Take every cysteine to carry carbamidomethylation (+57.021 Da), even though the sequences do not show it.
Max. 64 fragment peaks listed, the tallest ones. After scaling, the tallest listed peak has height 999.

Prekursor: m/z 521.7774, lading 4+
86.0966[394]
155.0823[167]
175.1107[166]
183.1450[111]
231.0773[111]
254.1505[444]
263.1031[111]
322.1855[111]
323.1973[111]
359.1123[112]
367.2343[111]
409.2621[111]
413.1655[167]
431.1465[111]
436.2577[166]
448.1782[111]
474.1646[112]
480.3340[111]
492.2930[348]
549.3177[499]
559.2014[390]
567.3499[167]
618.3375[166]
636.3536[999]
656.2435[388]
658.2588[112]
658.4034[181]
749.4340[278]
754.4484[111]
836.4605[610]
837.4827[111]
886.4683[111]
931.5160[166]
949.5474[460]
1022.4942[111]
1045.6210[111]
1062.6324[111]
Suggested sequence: AEDDQPLPGVLLSLSGGLFR
Estimated confidence: very strong, 99%
Chemical formula: C93H150N24O30
Mass error: -6.9 ppm
Matched intensity: 78%
Backbone bonds with an ion: 12 of 19
Measured neutral mass: 2083.080 Da
Residues the ladder does not order: A1-D4, P8-V10, G17-L18, F19-R20
Matched peaks: {"immonium L/I": 86.0966, "int. PG": 155.0823, "int. PGV": 254.1505, "y2": 322.1855, "int. LPGV": 367.2343, "b4": 431.1465, "int. QPLP": 436.2577, "y4": 492.2930, "y5": 549.3177, "b5": 559.2014, "int. PGVLLS": 567.3499, "y6-H2O": 618.3375, "y6": 636.3536, "b6": 656.2435, "y13²⁺": 658.4034, "y7": 749.4340, "y15-H2O²⁺": 754.4484, "y8": 836.4605, "y9": 949.5474, "b10": 1022.4942, "y10-NH3": 1045.6210, "y10": 1062.6324}

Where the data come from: The sample comes from Homo sapiens. The sample: material: induced pluripotent stem cells; strain: 32R1-P32. enzyme=trypsin. MS/MS acquired on TripleTOF 5600.